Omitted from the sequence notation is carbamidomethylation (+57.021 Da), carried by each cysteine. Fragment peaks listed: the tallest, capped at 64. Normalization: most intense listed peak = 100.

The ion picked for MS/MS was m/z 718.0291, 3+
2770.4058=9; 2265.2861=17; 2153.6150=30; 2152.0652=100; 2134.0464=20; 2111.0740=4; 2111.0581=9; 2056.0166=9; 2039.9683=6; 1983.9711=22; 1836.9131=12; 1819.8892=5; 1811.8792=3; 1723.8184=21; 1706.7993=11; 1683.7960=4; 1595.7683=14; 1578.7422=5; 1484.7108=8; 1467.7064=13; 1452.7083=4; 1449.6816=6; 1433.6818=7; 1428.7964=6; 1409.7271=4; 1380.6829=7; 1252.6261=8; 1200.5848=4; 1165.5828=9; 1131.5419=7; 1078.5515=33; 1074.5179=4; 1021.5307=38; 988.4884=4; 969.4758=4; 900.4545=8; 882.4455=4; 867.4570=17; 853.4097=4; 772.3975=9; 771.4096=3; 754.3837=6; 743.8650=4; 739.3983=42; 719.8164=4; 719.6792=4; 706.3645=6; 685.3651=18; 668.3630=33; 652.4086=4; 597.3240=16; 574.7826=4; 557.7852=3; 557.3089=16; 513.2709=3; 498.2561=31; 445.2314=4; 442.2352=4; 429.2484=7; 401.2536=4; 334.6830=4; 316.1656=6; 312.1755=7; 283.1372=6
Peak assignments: y2 +HR (312.1755), y3 +W (498.2561), y4 +V (597.3240), y5 +A (668.3630), y5^2 (334.6830), y6 +A (739.3983), y7 +Q (867.4570), y9 +PG (1021.5307), y10 +G (1078.5515), y11 +S (1165.5828), y12 +S (1252.6261), y13 +Q (1380.6829), y14 +S (1467.7064), y15 +Q (1595.7683), y16 +Q (1723.8184), y17 +L (1836.9131), y18 +F (1983.9711), b3 +PAF (316.1656), b4 +L (429.2484), b5 +Q (557.3089), b6 +Q (685.3651), b7 +S (772.3975), b8 +Q (900.4545), b10 +SS (1074.5179), b11 +G (1131.5419), b15 (1484.7108), y11-NH3^2 (574.7826), y15-NH3 (1578.7422), y16-NH3 (1706.7993), y16-H2O^2 (853.4097), y17-NH3 (1819.8892), b7-H2O (754.3837), b8-H2O (882.4455), b9-H2O (969.4758), a4 (401.2536), prec (2152.0652), internal-PGQ (283.1372)
Peptide: PAFLQQSQSSGPGQAAVWHR
Assignment confidence: 99%
Lower-ranked matches: none found
Chemical formula: C95H142N30O28
Calculated mass: 2151.0610 Da
Matched intensity: 75%
Bonds covered: 16 of 19
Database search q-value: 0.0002
Neutral mass: 2151.065 Da

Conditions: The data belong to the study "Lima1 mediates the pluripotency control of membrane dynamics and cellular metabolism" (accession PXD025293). The biological material was derived from Mus musculus. Sample details: treatment: proximity-dependent biotinylation of Lima1 interactors; extract: anti-biotin antibody enrichment of biotinylated peptides. Digestion enzyme: trypsin. The mass spectrometer used for acquisition was timsTOF Pro. Fragments with a clear isotope pattern were recalculated as singly charged ions.